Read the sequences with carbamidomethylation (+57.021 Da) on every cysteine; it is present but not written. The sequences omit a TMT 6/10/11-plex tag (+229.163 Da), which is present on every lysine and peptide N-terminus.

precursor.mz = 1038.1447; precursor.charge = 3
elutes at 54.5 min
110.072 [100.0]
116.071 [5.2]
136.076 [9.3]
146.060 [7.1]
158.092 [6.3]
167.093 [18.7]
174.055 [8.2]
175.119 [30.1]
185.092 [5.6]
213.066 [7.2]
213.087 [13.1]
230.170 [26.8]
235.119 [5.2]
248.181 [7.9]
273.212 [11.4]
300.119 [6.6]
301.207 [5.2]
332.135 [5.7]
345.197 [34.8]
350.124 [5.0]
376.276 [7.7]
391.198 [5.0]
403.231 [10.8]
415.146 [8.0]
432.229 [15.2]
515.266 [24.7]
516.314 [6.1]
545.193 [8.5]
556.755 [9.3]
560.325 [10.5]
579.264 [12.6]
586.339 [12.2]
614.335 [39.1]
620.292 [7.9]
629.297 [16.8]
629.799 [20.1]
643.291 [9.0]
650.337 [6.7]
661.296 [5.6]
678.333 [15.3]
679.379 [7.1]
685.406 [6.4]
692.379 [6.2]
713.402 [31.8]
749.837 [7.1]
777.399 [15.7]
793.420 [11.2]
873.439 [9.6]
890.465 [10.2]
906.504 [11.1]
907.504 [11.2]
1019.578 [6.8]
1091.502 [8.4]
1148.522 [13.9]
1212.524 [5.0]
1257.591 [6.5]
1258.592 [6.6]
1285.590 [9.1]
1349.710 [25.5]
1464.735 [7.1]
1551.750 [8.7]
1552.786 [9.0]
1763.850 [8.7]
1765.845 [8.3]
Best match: DSM[+15.9949]VVCW[+31.9898]GHPDSDGGSEIINYIVER (good)
PTMs: oxidation on M3 and dioxidation on W7 | Molecular formula: C129[13C]4H203N34[15N]O47S2 | Calculated monoisotopic mass: 3111.4117 Da | Precursor error: +0.2 ppm | Matched intensity: 68% | Organism: Mus musculus | Observed mass: 3111.412 Da
Explained peaks: 110.072 (immonium H) | 136.076 (immonium Y) | 158.092 (y1-NH3) | 175.119 (y1) | 185.092 (int. PD-CO) | 213.087 (int. PD) | 230.170 (cleaved tag) | 235.119 (int. HP) | 300.119 (int. PDS) | 345.197 (b1) | 391.198 (int. INY) | 403.231 (y3) | 415.146 (int. PDSD) | 432.229 (b2) | 515.266 (b3-CH4SO) | 516.314 (y4) | 579.264 (b3) | 614.335 (b4-CH4SO) | 650.337 (a4) | 678.333 (b4) | 679.379 (y5) | 713.402 (b5-CH4SO) | 777.399 (b5) | 793.420 (y6) | 873.439 (b6-CH4SO) | 906.504 (y7) | 907.504 (y7 iso1) | 1091.502 (b7-CH4SO) | 1148.522 (b8-CH4SO) | 1212.524 (b8) | 1285.590 (b9-CH4SO) | 1349.710 (y12) | 1464.735 (y13) | 1763.850 (y16)

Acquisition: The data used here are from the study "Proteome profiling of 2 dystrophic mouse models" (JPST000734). Organism of origin: Mus musculus. Sample details: strain: C57BL/6 background; material: tibialis anterior muscle; health: mixed: healthy and Duchenne muscular dystrophy models; multiplexed genotypes: wild type, mdx, mdx52 (3 mice each); fraction: IEF fraction 09. Proteins were proteolysed with trypsin. Mass spectrometer Q Exactive, fragmentation HCD.